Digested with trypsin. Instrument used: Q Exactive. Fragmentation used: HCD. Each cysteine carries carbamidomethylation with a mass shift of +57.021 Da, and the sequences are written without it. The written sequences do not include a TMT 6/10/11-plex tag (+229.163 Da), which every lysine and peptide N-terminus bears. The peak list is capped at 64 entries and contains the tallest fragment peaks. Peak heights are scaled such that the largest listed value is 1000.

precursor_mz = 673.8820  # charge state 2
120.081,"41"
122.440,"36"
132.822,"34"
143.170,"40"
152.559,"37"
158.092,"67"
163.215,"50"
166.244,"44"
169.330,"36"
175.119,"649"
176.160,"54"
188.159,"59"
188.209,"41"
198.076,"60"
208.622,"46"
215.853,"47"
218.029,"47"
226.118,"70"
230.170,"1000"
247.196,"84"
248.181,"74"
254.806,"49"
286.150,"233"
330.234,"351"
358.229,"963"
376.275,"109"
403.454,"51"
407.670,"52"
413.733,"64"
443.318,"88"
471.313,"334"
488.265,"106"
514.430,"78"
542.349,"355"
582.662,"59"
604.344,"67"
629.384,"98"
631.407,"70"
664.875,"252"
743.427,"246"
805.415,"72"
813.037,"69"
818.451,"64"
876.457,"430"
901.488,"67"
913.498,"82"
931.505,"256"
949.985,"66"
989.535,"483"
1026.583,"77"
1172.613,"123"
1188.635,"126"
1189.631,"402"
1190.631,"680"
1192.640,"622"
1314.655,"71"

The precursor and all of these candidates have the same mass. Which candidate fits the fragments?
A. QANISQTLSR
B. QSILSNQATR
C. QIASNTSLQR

Candidate C. b and y ions with a match: 5 for A, 3 for B and 11 for C.

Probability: 99%
Peaks accounted for: 158.092 = y1-NH3 | 175.119 = y1 | 230.170 = whole tag | 286.150 = y2-NH3 | 330.234 = a1 | 358.229 = b1 | 443.318 = a2 | 471.313 = b2 | 542.349 = b3 | 604.344 = y5 | 629.384 = b4 | 664.875 = prec-H2O^2+ | 743.427 = b5 | 805.415 = y7 | 876.457 = y8 | 913.498 = b7-H2O | 931.505 = b7 | 989.535 = y9 | 1026.583 = b8-H2O